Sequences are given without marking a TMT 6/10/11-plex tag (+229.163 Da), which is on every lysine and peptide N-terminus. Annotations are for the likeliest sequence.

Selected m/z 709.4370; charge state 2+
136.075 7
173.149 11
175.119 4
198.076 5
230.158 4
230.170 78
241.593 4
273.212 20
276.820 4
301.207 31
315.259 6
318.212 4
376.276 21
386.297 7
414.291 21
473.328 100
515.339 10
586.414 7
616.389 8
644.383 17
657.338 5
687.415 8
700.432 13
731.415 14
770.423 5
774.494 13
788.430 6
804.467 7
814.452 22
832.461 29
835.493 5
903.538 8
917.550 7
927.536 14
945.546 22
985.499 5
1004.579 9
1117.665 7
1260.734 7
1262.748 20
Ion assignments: 230.170 -> tag ion, 273.212 -> a1, 301.207 -> b1, 376.276 -> y1, 386.297 -> a2, 414.291 -> b2, 473.328 -> y2, 515.339 -> b3, 586.414 -> y3, 616.389 -> a4, 644.383 -> b4, 700.432 -> parent-H2O²⁺, 731.415 -> b5, 774.494 -> y5, 804.467 -> a6, 814.452 -> b6-H2O, 832.461 -> b6, 903.538 -> y6, 917.550 -> a7, 927.536 -> b7-H2O, 945.546 -> b7, 1004.579 -> y7, 1117.665 -> y8
Candidate: ALTESTLPK
Conf.: secure
PTMs: only the fixed ones | Calculated monoisotopic mass: 1416.8594 Da | Precursor mass error: +0.1 ppm | Bonds covered: 8 of 8 | Protein's organism: Canis lupus | Order not shown by the fragments: none

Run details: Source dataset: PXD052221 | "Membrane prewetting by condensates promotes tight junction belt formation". Sample: Canis lupus familiaris. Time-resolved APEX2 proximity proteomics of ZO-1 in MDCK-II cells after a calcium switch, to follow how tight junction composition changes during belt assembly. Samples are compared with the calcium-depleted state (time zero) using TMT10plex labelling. Sample details: strain: MDCK-II. Proteins were digested with trypsin. Spectra from Orbitrap Fusion Lumos.